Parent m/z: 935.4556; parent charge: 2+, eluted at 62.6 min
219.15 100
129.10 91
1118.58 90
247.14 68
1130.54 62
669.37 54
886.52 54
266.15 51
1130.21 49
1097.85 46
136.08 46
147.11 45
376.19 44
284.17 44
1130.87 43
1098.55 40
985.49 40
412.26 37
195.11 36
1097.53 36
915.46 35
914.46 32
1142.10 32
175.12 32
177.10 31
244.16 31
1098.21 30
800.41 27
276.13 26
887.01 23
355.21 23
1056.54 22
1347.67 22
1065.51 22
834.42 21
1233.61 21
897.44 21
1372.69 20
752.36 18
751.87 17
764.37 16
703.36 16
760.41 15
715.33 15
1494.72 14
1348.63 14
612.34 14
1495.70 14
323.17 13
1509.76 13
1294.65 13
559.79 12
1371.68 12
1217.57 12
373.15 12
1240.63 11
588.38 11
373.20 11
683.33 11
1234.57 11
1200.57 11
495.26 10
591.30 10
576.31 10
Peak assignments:
- y1 +K, 147.11
- y5, 588.38
- y10, 1118.58
- y10^2+, 559.79
- y11 +D, 1233.61
- y12 +N, 1347.67
- y13 +F, 1494.72
- b2 +FV, 247.14
- b3 +E, 376.19
- y1-H2O, 129.10
- a2, 219.15
Peptide call: FVEFNDPNFGDELKAK
Probability correct: 99%
Modifications: none
Elemental formula: C86H124N20O27
Theoretical neutral mass: 1868.8945 Da
Explained intensity: 28%
Bond coverage: 7 of 15
Source protein: Transformation/transcription domain-associated protein (Trrap, Q80YV3)
Location: 456-471
Stretches of unproven order: F1-V2, P7-D11, E12-A15

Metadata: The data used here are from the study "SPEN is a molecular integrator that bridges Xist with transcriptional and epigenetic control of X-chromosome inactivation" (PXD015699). The sample under study is from Mus musculus. Experimental condition: material: nuclear extract; extract: GFP-trap immunoprecipitate. Proteolysis: trypsin. Spectra were acquired by HCD fragmentation; the instrument was Q Exactive HF-X.